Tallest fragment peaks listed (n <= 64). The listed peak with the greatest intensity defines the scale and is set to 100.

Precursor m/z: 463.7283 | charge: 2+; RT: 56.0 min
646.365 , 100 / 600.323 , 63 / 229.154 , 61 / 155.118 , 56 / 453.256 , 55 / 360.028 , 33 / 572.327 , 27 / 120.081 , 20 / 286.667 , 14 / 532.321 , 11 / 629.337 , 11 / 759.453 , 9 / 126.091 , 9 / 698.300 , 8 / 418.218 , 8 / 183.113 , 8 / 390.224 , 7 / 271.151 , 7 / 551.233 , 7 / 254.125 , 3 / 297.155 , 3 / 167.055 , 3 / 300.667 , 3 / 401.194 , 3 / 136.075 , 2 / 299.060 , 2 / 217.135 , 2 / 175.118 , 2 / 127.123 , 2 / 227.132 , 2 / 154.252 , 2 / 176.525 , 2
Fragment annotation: immonium F = 120.081, b2-H3PO4 = 183.113, b4-H3PO4 2+ = 227.132, y2 = 229.154, NR internal = 271.151, b3-H3PO4 = 297.155, b5-H3PO4 2+ = 300.667, NRF internal = 418.218, b4-H3PO4 = 453.256, y4 = 532.321, b4 = 551.233, b5-H3PO4 = 600.323, y5-NH3 = 629.337, y5 = 646.365, b5 = 698.300, y6 = 759.453
Sequence: S(ph)INRFPL
ID confidence: 99%
PTMs: phosphorylation on S1
Theoretical neutral mass: 925.4423 Da
Bond coverage: 5 of 6
From protein: XIAP-associated factor 1 (XAF1, Q6GPH4)
Observed mass: 925.442 Da
Specificity: one end was not made by the enzyme
Residues the ladder does not order: P6-L7

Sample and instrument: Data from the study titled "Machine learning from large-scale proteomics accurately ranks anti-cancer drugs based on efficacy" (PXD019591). The sample originates from Homo sapiens. Recorded for this sample: material: cancer cell line. The digesting enzyme was trypsin. Acquisition was done on Q Exactive Plus.